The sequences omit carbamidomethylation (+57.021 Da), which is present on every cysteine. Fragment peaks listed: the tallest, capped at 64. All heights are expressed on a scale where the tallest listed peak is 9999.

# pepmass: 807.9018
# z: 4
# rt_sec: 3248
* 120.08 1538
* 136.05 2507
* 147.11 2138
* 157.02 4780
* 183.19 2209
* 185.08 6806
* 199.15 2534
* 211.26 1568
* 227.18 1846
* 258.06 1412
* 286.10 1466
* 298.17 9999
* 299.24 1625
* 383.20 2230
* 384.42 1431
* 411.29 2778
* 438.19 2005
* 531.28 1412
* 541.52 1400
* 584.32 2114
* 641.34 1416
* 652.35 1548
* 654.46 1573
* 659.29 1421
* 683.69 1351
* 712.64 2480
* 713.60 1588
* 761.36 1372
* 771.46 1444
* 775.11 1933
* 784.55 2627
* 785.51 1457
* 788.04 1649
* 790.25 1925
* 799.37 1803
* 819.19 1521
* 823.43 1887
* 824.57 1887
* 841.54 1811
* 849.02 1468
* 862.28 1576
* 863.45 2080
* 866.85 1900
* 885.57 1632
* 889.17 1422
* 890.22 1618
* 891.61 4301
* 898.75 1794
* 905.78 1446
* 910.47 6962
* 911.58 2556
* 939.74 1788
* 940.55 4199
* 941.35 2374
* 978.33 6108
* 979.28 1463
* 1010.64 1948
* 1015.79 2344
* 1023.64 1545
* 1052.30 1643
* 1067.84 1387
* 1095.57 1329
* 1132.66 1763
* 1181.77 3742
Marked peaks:
* 147.11 = y1 +K
* 438.19 = y3 +YQ
* 823.43 = y7
* 910.47 = y8 +S
* 1023.64 = y9 +I
* 1181.77 = y11 +SA
* 940.55 = y25^3+
* 185.08 = b2 +SP
* 298.17 = b3 +I
* 411.29 = b4 +I
* 157.02 = a2
* 120.08 = imm(F)
* 136.05 = imm(Y)
* 911.58 = y8 isotope
Possible sequences:
* SPIIFSSEISHM[Oxidation]FFSHLASAISGDNVYQK: good
Modifications: oxidation on M12 | Molecular formula: C146H218N36O45S | Intensity explained: 36% | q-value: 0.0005 | Protein: Metalloprotease PmbA homolog (pmbA, P57191) | Residues: 240-268 | Measured neutral mass: 3227.578 Da | Order taken from the database: S1-P2, F5-A18, S19-A20, G23-V26, Y27-Q28

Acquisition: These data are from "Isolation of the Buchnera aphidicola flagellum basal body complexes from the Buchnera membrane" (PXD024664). Species of origin: Buchnera aphidicola str. APS (Acyrthosiphon pisum). Sample details: strain: APS (symbiont of Acyrthosiphon pisum); material: Buchnera cells isolated from pea aphids; host: Acyrthosiphon pisum line LSR1, 4th instar. Digestion was done with trypsin. The spectra were recorded on Orbitrap Fusion. Fragment masses are of low resolution, good to about 0.5 m/z.